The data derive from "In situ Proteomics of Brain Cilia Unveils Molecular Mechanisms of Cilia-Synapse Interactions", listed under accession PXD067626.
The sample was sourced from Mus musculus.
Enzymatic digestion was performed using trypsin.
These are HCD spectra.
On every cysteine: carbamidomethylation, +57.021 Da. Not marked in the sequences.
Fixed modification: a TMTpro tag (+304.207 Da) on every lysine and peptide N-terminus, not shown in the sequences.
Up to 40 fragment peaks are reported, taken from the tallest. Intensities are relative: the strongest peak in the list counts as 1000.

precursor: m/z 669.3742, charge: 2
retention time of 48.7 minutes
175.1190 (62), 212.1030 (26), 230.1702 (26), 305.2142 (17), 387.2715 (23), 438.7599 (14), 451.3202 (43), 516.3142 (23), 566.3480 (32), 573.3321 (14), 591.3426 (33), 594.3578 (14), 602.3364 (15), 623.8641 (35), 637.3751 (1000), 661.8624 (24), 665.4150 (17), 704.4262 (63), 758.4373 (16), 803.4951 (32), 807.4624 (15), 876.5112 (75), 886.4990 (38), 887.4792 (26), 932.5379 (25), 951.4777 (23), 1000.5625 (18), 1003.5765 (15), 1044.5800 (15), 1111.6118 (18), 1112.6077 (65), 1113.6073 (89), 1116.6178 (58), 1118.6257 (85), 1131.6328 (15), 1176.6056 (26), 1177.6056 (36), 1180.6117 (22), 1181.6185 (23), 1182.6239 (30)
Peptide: M[Oxidation]GLAEELVR - low, 45%; alternatively M[Oxidation]AGELEVLR - very low, 25%
More than one sequence is compatible with the scan.
Observed mass: 1336.734 Da
Ions assigned for the leading candidate: 637.3751 precursor-CH4SO++ | 175.1190 y1 | 886.4990 y8 | 887.4792 b6-CH4SO | 387.2715 y3 | 516.3142 y4 | 951.4777 b6 | 1000.5625 b7-CH4SO | 305.2142 whole tag | 758.4373 b5-CH4SO | 594.3578 a3